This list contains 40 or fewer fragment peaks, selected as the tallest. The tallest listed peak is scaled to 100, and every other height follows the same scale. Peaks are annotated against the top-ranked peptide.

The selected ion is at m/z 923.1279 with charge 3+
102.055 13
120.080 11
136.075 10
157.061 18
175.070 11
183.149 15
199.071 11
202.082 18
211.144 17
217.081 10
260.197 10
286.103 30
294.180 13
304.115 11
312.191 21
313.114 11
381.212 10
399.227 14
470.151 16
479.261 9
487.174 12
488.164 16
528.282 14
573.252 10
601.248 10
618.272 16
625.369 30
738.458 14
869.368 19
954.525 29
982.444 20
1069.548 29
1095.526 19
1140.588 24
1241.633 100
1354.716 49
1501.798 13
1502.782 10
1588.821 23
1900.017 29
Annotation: 260.20 -> y2 +IK, 625.37 -> y5 +HDI, 738.46 -> y6 +L, 954.53 -> y8 +SE, 1069.55 -> y9 +D, 1140.59 -> y10 +A, 1241.63 -> y11 +T, 1354.72 -> y12 +I, 1501.80 -> y13 +F, 1588.82 -> y14 +S, 1900.02 -> y17 +PLT, 175.07 -> b2 +SS, 304.12 -> b3 +E, 618.27 -> b6 +SNI, 157.06 -> b2-H2O, 286.10 -> b3-H2O, 487.17 -> b5-H2O, 488.16 -> b5-NH3, 601.25 -> b6-NH3, 183.15 -> internal-PL-CO, 199.07 -> internal-SE-H2O, 202.08 -> internal-SN, 211.14 -> internal-PL, 217.08 -> internal-SE, 294.18 -> internal-PLT-H2O, 312.19 -> internal-PLT, 479.26 -> internal-LHDI, 102.06 -> imm. E, 120.08 -> imm. F, 136.08 -> imm. Y
Suggested sequence: SSESNIYSPLTSFITADSELHDIIK
How sure: 99%
PTMs: none | Formula: C122H191N29O44 | Monoisotopic mass: 2766.3600 Da | Bond coverage: 14 of 24 | Residues whose order the peaks leave open: S4-I6, Y7-S8, P9-T11, S18-E19, H21-I23, I24-K25

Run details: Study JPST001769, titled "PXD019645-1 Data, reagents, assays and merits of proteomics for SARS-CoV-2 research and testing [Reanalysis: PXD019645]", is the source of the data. Proteolysis was carried out with trypsin. Spectra from Orbitrap Fusion Lumos.